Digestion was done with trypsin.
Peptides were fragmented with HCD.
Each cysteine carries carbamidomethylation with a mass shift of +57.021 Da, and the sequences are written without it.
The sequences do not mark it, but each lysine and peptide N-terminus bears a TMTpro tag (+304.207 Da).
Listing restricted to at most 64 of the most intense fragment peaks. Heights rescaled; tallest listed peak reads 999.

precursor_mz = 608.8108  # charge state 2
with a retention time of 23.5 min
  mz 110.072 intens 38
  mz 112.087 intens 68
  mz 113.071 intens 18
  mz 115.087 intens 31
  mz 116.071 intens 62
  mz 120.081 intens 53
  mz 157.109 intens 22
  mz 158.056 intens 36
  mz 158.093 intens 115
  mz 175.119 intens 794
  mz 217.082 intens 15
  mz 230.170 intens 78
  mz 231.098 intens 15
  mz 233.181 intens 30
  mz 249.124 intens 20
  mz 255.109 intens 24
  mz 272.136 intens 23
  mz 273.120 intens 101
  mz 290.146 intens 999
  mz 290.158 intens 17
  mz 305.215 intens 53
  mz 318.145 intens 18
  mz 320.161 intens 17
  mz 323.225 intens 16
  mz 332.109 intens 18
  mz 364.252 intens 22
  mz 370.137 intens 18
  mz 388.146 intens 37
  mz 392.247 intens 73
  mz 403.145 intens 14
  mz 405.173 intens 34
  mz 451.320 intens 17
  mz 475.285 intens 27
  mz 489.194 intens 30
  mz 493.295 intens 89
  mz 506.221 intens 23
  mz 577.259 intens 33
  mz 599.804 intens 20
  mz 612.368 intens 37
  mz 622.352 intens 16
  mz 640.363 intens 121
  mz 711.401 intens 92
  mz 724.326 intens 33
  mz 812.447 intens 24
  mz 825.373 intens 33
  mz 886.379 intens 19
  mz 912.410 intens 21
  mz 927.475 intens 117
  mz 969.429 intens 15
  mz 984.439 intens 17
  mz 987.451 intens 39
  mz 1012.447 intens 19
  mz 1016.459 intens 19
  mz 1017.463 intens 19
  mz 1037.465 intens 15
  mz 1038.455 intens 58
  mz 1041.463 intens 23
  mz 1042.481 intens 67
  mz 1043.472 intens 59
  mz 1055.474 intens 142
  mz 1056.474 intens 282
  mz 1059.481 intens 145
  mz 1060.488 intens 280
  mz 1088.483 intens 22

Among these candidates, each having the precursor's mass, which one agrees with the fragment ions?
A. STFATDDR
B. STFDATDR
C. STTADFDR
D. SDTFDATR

A, which is STFATDDR.

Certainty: very high, 99%
Annotation: imm R-17 (112.087); imm F (120.081); y1-18 (157.109); y1-17 (158.093); y1 (175.119); internal-TD (217.082); internal-TF (249.124); y2-18 (272.136); y2-17 (273.120); y2 (290.146); intact tag (305.215); internal-TFA (320.161); internal-TDD (332.109); a1 (364.252); y3-17 (388.146); b1 (392.247); internal-ATDD (403.145); y3 (405.173); b2-18 (475.285); y4-17 (489.194); b2 (493.295); y4 (506.221); y5 (577.259); precursor-18^2+ (599.804); a3 (612.368); b3-18 (622.352); b3 (640.363); b4 (711.401); y6 (724.326); b5 (812.447); y7 (825.373); b6 (927.475)